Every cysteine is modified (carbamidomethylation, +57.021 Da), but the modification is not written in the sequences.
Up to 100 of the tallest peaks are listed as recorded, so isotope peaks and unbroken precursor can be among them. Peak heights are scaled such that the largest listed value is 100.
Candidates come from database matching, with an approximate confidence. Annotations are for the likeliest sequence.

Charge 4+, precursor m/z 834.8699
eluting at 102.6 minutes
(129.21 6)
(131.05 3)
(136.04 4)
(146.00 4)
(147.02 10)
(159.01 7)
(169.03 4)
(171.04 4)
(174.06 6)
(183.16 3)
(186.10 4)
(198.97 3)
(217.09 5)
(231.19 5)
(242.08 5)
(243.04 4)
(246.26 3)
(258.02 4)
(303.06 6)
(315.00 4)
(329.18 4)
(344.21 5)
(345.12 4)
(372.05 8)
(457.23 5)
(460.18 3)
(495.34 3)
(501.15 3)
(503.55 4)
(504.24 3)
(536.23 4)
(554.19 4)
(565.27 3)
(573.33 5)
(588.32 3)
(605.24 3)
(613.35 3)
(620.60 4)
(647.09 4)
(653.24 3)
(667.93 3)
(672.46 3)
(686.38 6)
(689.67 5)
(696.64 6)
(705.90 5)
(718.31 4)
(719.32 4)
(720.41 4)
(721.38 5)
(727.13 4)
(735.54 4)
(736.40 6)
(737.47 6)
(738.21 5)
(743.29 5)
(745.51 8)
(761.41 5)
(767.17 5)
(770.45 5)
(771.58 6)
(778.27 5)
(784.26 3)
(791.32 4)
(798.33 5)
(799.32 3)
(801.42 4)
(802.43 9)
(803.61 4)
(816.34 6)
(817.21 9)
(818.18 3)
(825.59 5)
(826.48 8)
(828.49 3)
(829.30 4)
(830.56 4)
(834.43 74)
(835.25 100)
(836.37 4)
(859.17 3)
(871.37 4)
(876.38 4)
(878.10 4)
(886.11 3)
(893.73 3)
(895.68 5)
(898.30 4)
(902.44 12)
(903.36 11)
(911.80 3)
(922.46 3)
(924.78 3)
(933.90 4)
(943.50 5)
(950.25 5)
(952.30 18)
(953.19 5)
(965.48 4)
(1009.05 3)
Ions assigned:
y5	605.24
y8 +GLT	876.38
y13 2+	745.51
y14 2+ +N	802.43
y16 2+ +AE	902.44
y17 2+ +V	952.30
y22 3+	816.34
b1 +[+42.0106]-M	174.06
b2 +E	303.06
b5 +SEQ	647.09
b6 +M	778.27
y7-H2O	801.42
b4-H2O	501.15
a1	146.00
parent-H2O 4+	830.56
immonium Y	136.04
Possible identities: {"[+42.0106]-MESEQMLEGQTQVAENPHSEYGLTDSVER": "fairly confident"}
Mods: acetylation on the N-terminus
Calculated monoisotopic mass: 3335.4558 Da
Precursor mass error: -1.6 ppm
Intensity explained: 16%
Backbone bonds with an ion: 11 of 28
Protein: Protein dpy-30 homolog (Dpy30, Q99LT0)
Protein positions: 1-29
Species: Mus musculus
Observed mass: 3335.450 Da

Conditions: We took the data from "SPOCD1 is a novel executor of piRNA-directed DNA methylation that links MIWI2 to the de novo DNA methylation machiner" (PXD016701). The sample was sourced from Mus musculus. Sample conditions: material: foetal testis; time: embryonic day 16.5; genotype: Spocd1 HA-tagged (Spocd1HA/+); treatment: benzonase; extract: anti-HA immunoprecipitation. The digest was prepared with trypsin. Spectra were recorded on Orbitrap Fusion Lumos using HCD fragmentation. Fragment m/z values are accurate only to about 0.5.